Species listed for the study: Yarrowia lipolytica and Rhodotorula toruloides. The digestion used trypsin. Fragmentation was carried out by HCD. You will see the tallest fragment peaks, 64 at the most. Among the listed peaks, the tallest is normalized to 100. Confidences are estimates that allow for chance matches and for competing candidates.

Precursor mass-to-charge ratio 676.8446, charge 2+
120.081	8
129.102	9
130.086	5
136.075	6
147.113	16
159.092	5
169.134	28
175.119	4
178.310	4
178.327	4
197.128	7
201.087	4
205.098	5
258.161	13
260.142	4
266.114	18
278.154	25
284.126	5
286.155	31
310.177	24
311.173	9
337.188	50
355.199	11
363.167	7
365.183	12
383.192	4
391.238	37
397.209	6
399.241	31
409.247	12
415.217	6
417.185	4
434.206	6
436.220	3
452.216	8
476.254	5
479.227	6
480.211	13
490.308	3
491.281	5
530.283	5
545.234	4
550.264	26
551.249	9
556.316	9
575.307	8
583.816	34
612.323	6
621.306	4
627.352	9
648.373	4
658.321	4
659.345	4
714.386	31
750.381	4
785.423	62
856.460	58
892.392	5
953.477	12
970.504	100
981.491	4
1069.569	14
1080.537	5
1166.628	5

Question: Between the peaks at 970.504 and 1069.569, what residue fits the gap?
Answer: Spacing 99.065 -> valine (V), residue mass 99.068.

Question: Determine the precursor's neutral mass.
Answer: Subtract 1.00728 from the m/z and multiply the result by 2: 1351.675 Da.

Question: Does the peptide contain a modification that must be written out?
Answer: No reportable modification.

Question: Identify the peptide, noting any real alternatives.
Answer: EGPVNAASAFVYK
Est. probability: 99%
Close rivals: n/a

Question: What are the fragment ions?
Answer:
y9: 970.504
y7: 785.423
y8: 856.460
y3-18: 391.238
y11^2: 583.816
y6: 714.386
PV-28 internal: 169.134
b6-18: 550.264
y2: 310.177
b3-18: 266.114
y1: 147.113
y10: 1069.569
b5-17: 480.211
y9-17: 953.477
b4-18: 365.183
y3: 409.247
a4: 355.199
b6-17: 551.249
y1-18: 129.102
y4: 556.316
y5: 627.352
PVN internal: 311.173
y11-17^2: 575.307
Imm-F: 120.081
PV internal: 197.128
b5-18: 479.227
y12^2: 612.323
Imm-Y: 136.075
y11: 1166.628
b3: 284.126
y1-17: 130.086
b4: 383.192
b7-18: 621.306

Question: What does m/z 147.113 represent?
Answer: It is y1 at m/z 147.113: the last residue (K), charge 1+.

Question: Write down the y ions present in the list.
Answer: y1, y2, y3, y4, y5, y6, y7, y8, y9, y10, y11 and y12.